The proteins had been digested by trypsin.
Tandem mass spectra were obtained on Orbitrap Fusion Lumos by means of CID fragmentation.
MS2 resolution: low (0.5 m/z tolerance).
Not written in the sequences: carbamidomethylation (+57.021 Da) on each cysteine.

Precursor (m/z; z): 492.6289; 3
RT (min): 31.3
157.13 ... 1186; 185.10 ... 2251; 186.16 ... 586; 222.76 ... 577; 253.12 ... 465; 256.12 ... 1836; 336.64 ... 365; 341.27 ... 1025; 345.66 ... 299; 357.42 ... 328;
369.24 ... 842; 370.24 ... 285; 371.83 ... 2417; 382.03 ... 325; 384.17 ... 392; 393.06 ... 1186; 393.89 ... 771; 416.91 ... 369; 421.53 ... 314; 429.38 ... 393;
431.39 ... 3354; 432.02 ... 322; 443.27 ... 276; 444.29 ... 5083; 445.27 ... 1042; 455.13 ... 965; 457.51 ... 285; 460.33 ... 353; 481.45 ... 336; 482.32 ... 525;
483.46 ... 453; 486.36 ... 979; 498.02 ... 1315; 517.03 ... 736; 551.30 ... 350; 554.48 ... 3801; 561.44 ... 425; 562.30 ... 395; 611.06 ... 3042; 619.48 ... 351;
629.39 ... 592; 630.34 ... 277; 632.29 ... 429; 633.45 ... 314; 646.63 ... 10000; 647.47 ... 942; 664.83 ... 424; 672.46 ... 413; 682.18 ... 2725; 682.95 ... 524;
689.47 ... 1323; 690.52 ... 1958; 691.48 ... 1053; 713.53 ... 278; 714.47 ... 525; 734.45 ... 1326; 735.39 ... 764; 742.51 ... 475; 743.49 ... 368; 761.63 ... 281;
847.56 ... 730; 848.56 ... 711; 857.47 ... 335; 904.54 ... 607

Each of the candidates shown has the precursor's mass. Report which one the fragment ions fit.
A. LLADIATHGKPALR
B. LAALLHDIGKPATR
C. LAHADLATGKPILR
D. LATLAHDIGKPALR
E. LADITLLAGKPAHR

(B)
Number of matched b and y ions: 1 for A, 21 for B, 5 for C, 3 for D and 4 for E.

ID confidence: 0.99
Ions assigned: 646.63 y12(2+), 444.29 y4, 554.48 y10(2+), 431.39 y12(3+), 611.06 y11(2+), 682.18 y13(2+), 371.83 y7(2+), 185.10 b2, 256.12 b3, 734.45 b7, 498.02 y9(2+), 157.13 a2 or y1-18, 445.27 y4 iso1, 341.27 a4, 455.13 y13(3+), 369.24 b4, 735.39 b7 iso1, 847.56 b8, 904.54 b9, 629.39 y6, 482.32 b5, 742.51 y7, 429.38 y8(2+), 619.48 b6, 857.47 y8, 370.24 b4 iso1, 630.34 y6 iso1